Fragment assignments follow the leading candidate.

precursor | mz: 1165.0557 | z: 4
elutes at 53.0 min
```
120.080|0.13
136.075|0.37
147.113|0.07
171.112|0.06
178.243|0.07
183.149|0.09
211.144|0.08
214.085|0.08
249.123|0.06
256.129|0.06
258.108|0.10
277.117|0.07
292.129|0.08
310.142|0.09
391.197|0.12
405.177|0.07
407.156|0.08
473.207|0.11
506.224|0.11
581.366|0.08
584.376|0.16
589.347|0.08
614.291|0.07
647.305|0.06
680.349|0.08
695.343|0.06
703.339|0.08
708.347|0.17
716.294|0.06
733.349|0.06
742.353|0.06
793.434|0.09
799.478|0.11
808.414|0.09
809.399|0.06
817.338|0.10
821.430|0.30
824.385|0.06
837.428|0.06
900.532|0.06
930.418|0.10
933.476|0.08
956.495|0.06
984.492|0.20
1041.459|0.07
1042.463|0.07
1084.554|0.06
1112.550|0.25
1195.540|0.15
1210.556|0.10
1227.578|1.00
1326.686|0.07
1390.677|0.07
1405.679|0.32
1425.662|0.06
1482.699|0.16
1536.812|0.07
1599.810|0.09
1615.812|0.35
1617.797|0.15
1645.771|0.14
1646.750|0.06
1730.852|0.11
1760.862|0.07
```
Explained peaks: 147.113 is y1, 310.142 is y2, 473.207 is y3, 716.294 is y6, 817.338 is y7, 930.418 is y8, 1195.540 is y10, 1405.679 is y12, 703.339 is y12²⁺, 1615.812 is y14, 808.414 is y14²⁺, 708.347 is b5, 821.430 is b6, 984.492 is b7, 1112.550 is b8, 1227.578 is b9, 614.291 is b9²⁺, 1425.662 is b11, 1482.699 is b12, 1645.771 is b13, 1041.459 is y9-NH3, 1210.556 is b9-NH3, 680.349 is a5, 793.434 is a6, 956.495 is a7, 1084.554 is a8, 183.149 is int(IP-CO), 211.144 is int(IP), 249.123 is int(TF), 256.129 is int(PTG), 258.108 is int(QE), 277.117 is int(FE), 292.129 is int(YQ), 405.177 is int(FEQ), 407.156 is int(YQD), 506.224 is int(QETF), 589.347 is int(PLHQI), 120.080 is F immonium, 136.075 is Y immonium, 1042.463 is y9-NH3 13C
Potential peptides: {"RPYQYLYQDPTGYIFM(ox)NQETFEQIPIPLHQITGADYM(diox)K": "40%"}
Observed mass: 4656.194 Da

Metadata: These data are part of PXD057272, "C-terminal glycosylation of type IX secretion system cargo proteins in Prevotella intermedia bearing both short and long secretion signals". Organism(s): Prevotella intermedia ATCC 25611 = DSM 20706. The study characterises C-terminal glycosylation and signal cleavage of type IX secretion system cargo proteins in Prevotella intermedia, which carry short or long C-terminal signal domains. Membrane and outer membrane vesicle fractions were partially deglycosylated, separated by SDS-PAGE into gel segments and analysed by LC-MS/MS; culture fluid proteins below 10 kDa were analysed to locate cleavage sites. The sample: strain: ATCC 25611; medium: brain-heart infusion and tryptic soy broth with hemin, vitamin K and cysteine; time: 24 h growth. Digestion of the proteins employed trypsin. Recorded on Orbitrap Fusion Lumos.